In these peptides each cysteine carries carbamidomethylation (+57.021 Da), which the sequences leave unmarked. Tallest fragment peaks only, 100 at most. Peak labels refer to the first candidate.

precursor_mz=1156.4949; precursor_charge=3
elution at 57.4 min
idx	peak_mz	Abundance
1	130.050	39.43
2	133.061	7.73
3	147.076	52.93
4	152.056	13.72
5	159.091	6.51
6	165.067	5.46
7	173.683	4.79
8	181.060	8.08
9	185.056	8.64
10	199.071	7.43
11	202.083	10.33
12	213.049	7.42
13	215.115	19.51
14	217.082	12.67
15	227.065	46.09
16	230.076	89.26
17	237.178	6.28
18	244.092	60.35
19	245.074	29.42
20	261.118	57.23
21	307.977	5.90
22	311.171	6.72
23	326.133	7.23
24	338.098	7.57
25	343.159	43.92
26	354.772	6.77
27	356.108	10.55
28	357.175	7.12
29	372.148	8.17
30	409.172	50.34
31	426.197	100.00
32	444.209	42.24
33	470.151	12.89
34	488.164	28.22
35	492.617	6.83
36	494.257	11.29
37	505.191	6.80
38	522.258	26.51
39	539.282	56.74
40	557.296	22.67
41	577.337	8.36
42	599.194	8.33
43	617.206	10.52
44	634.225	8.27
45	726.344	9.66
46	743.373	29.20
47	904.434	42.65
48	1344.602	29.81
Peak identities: 147.076 -> y(1) +Q | 261.118 -> y(2) +N | 505.191 -> y(4) +DE | 634.225 -> y(5) +E | 230.076 -> b(2) +DN | 343.159 -> b(3) +L | 444.209 -> b(4) +T | 557.296 -> b(5) +L | 743.373 -> b(6) +W | 130.050 -> y(1)-NH3 | 244.092 -> y(2)-NH3 | 372.148 -> y(3)-H2O | 488.164 -> y(4)-NH3 | 617.206 -> y(5)-NH3 | 213.049 -> b(2)-NH3 | 326.133 -> b(3)-NH3 | 426.197 -> b(4)-H2O | 539.282 -> b(5)-H2O | 726.344 -> b(6)-NH3 | 202.083 -> a(2) | 217.082 -> int. ED-CO | 227.065 -> int. ED-H2O | 245.074 -> int. ED | 357.175 -> int. LQD | 159.091 -> immonium W
Plausible peptides:
- DNLTLWTSDM[Oxidation]QGDGEEQNKEALQDVEDENQ	probable
Modified residues: oxidation on M10
Molecular formula: C140H215N39O62S
Calculated monoisotopic mass: 3466.4590 Da
Error: +1.1 ppm
Matched intensity: 71%
Bonds covered: 9 of 29
Source protein: 14-3-3 protein epsilon (YWHAE, P62258)
Species: Homo sapiens
Stretches of unproven order: D1-N2, T7-V25, D27-E28

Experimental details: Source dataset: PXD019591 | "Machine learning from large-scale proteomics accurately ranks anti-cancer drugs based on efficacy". Species of origin: Homo sapiens. Recorded for this sample: material: cancer cell line. Digestion: trypsin. Source instrument: Q Exactive Plus.